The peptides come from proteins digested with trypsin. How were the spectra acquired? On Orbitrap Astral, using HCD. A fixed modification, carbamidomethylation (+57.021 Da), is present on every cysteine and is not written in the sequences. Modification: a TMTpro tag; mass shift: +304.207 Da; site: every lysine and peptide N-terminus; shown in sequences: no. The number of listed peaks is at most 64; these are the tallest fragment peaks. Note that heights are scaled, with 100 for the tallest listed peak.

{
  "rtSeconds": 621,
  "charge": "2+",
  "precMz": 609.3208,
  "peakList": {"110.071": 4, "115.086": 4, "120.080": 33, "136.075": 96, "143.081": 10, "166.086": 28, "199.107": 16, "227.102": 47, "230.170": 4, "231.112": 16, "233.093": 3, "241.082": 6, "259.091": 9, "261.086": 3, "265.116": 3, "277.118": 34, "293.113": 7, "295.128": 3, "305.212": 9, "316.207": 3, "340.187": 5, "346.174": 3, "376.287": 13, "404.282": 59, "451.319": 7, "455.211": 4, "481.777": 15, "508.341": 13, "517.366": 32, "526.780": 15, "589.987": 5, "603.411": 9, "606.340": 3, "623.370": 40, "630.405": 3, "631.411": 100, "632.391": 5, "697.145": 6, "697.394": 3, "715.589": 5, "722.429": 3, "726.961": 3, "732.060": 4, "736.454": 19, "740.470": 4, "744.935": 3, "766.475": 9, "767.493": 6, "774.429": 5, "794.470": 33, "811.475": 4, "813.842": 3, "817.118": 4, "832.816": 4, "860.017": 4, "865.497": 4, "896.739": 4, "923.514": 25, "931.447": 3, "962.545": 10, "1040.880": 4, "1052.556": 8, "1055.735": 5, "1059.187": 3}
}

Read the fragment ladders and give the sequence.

The 2+ precursor ion, m/z 609.3208, has neutral mass 1216.627 Da.

Take a proton (1.007) as the start and read the b series from the N-terminus:
b1 404.282: +403.275 = V with the terminal +304.21
b2 517.366: +113.084 = L/I
b3 631.411: +114.045 = N
b4 794.470: +163.059 = Y
b5 923.514: +129.044 = E
b6 1052.556: +129.042 = E
From the final b ion to the whole peptide (MH+ minus water): 147.07 = F

With a calculated mass of 1216.630 Da, VINYEEF is the matched peptide. Telling L from I takes more than these masses.

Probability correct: 0.98
Annotated peaks: 166.086 -> y1, 295.128 -> y2, 404.282 -> b1, 517.366 -> b2, 631.411 -> b3, 794.470 -> b4, 923.514 -> b5, 1052.556 -> b6, 277.118 -> y2-H2O, 376.287 -> a1, 603.411 -> a3, 766.475 -> a4, 241.082 -> internal-EE-H2O, 259.091 -> internal-EE, 265.116 -> internal-YE-CO, 293.113 -> internal-YE, 120.080 -> immonium F, 136.075 -> immonium Y, 305.212 -> cleaved tag